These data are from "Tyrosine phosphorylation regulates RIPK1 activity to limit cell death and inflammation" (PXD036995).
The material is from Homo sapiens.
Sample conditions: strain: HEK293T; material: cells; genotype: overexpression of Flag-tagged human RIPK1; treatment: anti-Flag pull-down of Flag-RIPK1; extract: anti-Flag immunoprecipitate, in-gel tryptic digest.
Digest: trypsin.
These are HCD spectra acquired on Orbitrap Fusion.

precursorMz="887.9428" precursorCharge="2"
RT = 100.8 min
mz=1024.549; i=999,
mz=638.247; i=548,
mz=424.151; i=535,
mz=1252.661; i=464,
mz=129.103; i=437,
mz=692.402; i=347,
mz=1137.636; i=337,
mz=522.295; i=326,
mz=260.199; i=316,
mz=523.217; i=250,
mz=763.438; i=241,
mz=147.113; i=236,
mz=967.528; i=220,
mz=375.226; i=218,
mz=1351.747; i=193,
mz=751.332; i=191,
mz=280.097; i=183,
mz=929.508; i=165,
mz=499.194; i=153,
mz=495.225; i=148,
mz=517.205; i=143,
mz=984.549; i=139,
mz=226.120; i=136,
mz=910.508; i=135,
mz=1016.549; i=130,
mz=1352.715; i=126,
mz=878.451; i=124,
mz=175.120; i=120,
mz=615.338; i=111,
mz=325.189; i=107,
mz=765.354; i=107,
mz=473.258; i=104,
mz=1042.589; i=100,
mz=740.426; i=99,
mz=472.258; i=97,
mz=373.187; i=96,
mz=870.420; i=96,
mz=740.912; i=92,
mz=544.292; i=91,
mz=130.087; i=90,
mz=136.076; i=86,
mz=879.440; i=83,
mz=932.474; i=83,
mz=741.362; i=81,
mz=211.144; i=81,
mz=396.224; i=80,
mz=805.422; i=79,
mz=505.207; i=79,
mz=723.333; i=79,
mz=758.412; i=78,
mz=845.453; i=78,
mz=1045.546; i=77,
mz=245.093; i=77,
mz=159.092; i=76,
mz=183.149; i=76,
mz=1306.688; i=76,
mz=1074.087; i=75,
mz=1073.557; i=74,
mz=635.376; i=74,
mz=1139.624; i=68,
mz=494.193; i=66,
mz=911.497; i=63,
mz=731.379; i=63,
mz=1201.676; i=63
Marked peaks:
- y1 +K, 147.113
- y2 +L, 260.199
- y3 +D, 375.226
- y4 +F, 522.295
- y5 +L, 635.376
- y6 +G, 692.402
- y7 +A, 763.438
- y8 +F, 910.508
- y9 +G, 967.528
- y10 +G, 1024.549
- y11 +L, 1137.636
- y12 +D, 1252.661
- b4, 424.151
- b5 +V, 523.217
- b6 +D, 638.247
- b7 +L, 751.332
- y1-18, 129.103
- y1-17, 130.087
- b5-18, 505.207
- a5, 495.225
- a7, 723.333
- int C[Trioxidation]K, 280.097
- int C[Trioxidation]KVD, 494.193
Candidate sequences: {"SGC[Trioxidation]KVDLGGFAGLFDLK": 0.85}
Formula: C78H123N19O26S
Matched intensity: 62%
Backbone bonds with an ion: 13 of 16
From protein: Trifunctional purine biosynthetic protein adenosine-3 (GART, P22102)
Order taken from the database: S1-K4